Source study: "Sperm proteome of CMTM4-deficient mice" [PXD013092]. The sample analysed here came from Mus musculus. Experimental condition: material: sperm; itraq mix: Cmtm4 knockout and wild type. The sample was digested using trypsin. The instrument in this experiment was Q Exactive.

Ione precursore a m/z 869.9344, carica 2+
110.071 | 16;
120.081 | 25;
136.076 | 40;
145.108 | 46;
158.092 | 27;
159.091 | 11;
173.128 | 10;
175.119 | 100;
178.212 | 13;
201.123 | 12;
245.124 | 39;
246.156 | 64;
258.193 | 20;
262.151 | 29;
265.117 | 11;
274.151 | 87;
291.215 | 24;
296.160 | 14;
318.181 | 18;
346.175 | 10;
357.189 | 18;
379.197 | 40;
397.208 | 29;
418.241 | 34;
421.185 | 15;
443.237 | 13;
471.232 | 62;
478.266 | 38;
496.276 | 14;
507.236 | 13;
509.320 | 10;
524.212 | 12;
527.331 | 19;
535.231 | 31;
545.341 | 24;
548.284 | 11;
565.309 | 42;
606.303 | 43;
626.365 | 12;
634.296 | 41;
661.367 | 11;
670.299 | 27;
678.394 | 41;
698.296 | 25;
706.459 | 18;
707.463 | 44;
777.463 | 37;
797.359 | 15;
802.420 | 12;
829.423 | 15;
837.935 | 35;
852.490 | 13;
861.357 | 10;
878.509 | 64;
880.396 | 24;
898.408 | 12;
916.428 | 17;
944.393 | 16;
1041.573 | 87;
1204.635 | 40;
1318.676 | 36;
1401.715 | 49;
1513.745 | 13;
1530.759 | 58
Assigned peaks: y1 at 175.119 | y2 at 262.151 | y4 at 418.241 | y5 at 565.309 | y6 at 678.394 | y7 at 777.463 | y8 at 878.509 | y9 at 1041.573 | y10 at 1204.635 | y11 at 1318.676 | b1 at 274.151 | b2 at 421.185 | b3 at 535.231 | b4 at 698.296 | b5 at 861.357 | y1-NH3 at 158.092 | y2-NH3 at 245.124 | y5-NH3 at 548.284 | y6-NH3 at 661.367 | y12-CH4SO at 1401.715 | b2-CH4SO at 357.189 | b3-CH4SO at 471.232 | b4-CH4SO at 634.296 | b5-CH4SO at 797.359 | b6-CH4SO at 898.408 | b6-H2O at 944.393 | a1 at 246.156 | a3 at 507.236 | a4 at 670.299 | p-CH4SO(2+) at 837.935 | internal TV-CO at 173.128 | internal TV at 201.123 | internal YT at 265.117 | internal LFG at 318.181 | imm F at 120.081 | imm Y at 136.076 | tag ion at 145.108
Ranked matches:
1. (+144.10)-EM(+15.99)NYYTVLFGVSR: 0.99
Mods: an iTRAQ 4-plex tag on the N-terminus and oxidation on M2; Calculated mass: 1737.8518 Da; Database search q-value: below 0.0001; Neutral mass: 1737.854 Da